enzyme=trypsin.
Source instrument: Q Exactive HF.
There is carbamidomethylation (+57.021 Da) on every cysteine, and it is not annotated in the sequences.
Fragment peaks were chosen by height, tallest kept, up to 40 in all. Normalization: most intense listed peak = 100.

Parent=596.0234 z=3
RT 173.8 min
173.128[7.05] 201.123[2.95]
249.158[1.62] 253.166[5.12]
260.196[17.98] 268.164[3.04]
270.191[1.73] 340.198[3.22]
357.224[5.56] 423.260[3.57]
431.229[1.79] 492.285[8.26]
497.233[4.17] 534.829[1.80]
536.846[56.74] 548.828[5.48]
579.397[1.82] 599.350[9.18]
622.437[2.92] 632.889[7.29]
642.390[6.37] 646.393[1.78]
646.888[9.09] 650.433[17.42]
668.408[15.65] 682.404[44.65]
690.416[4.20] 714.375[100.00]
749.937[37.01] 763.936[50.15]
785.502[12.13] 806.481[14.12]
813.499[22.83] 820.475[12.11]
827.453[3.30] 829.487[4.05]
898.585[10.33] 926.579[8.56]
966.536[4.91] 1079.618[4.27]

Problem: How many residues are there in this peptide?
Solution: Residues: 15.

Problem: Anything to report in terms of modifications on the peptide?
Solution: No modification to report.

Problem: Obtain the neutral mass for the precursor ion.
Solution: Computed: 1785.048 Da. Method: (m/z − 1.00728) × 3.

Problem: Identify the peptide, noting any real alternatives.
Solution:
* SLRLEDLRIPVAYLK: very high

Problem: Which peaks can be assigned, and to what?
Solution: b6 = 714.38, y9(2+) = 536.85, b13(2+) = 763.94, b12(2+) = 682.40, y2 = 260.20, b14(2+) = 820.48, b5 = 599.35, b11(2+) = 646.89, b8(2+) = 492.29, a2 = 173.13, b3 = 357.22, b9(2+) = 548.83, b8-NH3 = 966.54, b9-NH3 = 1079.62, y6 = 690.42, y3 = 423.26, b7 = 827.45, b3-NH3 = 340.20, int. PVA = 268.16, b2 = 201.12, int. PVAY = 431.23, int. LR = 270.19